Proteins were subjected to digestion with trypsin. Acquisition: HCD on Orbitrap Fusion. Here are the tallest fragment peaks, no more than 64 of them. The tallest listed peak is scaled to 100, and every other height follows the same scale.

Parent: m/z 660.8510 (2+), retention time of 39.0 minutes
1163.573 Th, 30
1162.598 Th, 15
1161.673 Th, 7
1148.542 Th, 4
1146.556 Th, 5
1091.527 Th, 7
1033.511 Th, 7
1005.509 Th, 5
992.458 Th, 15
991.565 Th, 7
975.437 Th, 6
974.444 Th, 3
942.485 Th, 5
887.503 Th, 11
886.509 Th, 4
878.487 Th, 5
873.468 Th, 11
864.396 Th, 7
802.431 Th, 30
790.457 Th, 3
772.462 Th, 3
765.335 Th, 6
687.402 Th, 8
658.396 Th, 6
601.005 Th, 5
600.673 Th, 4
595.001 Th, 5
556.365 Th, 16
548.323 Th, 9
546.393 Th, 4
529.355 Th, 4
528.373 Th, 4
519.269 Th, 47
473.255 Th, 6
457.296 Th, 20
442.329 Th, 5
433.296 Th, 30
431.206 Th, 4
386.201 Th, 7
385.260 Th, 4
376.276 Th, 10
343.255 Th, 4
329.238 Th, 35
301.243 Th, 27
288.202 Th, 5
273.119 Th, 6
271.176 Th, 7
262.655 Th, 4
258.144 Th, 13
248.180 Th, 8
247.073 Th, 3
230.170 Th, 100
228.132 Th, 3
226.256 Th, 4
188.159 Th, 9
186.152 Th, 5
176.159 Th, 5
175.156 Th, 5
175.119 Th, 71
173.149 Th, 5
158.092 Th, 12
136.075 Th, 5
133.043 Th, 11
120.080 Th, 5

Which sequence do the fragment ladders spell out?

The uncharged mass of the precursor at m/z 660.8510 (2+) is 1319.687 Da.

Reading the y ions from the C-terminus, with water plus a proton (19.018) as the start:
y1 175.119: +156.101 = R
y2 288.202: +113.083 = L/I
y4 519.269: +231.067 = a gap consistent with A + C(+57.02)
y6 765.335: +246.066 = a gap consistent with D + M
y7 864.396: +99.061 = V
y8 992.458: +128.062 = Q
Subtracting the last y ion from MH+: 328.24 = V with the terminal +229.16

b ladder (N-terminus first), start = proton (1.007):
b1 329.238: +328.231 = V with the terminal +229.16
b2 457.296: +128.058 = Q
b3 556.365: +99.069 = V
b4 687.402: +131.037 = M
b5 802.431: +115.029 = D
b6 873.468: +71.037 = A
(MH+ - H2O) less the final b ion: 429.22 = a gap, not read here

Joining the ladders at b 873.468 and y 288.202: 160.03 = C(+57.02)

The matched peptide is [TMT6plex]-VQVMDAC[Carbamidomethyl]LR, calculated mass 1319.689 Da. The masses do not tell L from I, so that choice is not read from the ladders.

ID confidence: confident
Matched peaks:
230.170 whole tag
175.119 y1
519.269 y4
329.238 b1
802.431 b5
301.243 a1
457.296 b2
556.365 b3
992.458 y8
158.092 y1-NH3
133.043 immonium C(cam)
873.468 b6
687.402 b4
864.396 y7
271.176 y2-NH3
765.335 y6
975.437 y8-NH3
288.202 y2
431.206 y3-NH3
528.373 a3
228.132 internal QV
974.444 y8-H2O
247.073 internal MD